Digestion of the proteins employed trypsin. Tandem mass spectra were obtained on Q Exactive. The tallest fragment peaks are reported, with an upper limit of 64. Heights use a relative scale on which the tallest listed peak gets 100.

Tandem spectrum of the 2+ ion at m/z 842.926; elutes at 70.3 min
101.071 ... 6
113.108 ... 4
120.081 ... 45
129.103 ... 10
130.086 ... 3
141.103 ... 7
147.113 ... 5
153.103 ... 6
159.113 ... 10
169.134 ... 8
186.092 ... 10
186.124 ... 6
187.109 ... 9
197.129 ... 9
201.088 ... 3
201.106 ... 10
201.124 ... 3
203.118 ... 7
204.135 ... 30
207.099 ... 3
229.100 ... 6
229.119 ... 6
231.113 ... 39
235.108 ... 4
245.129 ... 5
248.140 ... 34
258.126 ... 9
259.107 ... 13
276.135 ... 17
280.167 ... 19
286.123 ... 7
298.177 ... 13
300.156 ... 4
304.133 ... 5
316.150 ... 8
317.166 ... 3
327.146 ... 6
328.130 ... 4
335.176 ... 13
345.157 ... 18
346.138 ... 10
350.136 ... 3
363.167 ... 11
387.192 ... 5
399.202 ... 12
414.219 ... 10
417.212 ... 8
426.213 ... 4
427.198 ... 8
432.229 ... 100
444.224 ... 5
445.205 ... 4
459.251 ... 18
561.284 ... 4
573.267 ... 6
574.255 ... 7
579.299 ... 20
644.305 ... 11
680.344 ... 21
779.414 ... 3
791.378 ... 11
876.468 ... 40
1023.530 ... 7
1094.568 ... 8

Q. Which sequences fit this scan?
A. QFSVEAFPVTFPMGK - 99%

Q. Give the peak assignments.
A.
147.11 → y1 +K
204.14 → y2 +G
335.18 → y3 +M
432.23 → y4 +P
579.30 → y5 +F
680.34 → y6 +T
779.41 → y7 +V
876.47 → y8 +P
1023.53 → y9 +F
1094.57 → y10 +A
276.14 → b2 +QF
363.17 → b3 +S
129.10 → y1-H2O
130.09 → y1-NH3
186.12 → y2-H2O
187.11 → y2-NH3
317.17 → y3-H2O
414.22 → y4-H2O
258.13 → b2-H2O
259.11 → b2-NH3
345.16 → b3-H2O
346.14 → b3-NH3
444.22 → b4-H2O
445.21 → b4-NH3
573.27 → b5-H2O
574.26 → b5-NH3
644.31 → b6-H2O
791.38 → b7-H2O
101.07 → a1
248.14 → a2
169.13 → PV-CO internal
197.13 → PV internal
201.09 → EA internal
201.11 → PM-CO internal
201.12 → VT internal
229.10 → PM internal
229.12 → VE internal
235.11 → FS internal
245.13 → FP internal
280.17 → PVT-H2O internal
286.12 → PMG internal
298.18 → PVT internal
300.16 → VEA internal
316.15 → SVE internal
387.19 → SVEA internal
120.08 → imm F

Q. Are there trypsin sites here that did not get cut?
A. No missed cleavages.

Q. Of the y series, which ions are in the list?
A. y1, y2, y3, y4, y5, y6, y7, y8, y9 and y10.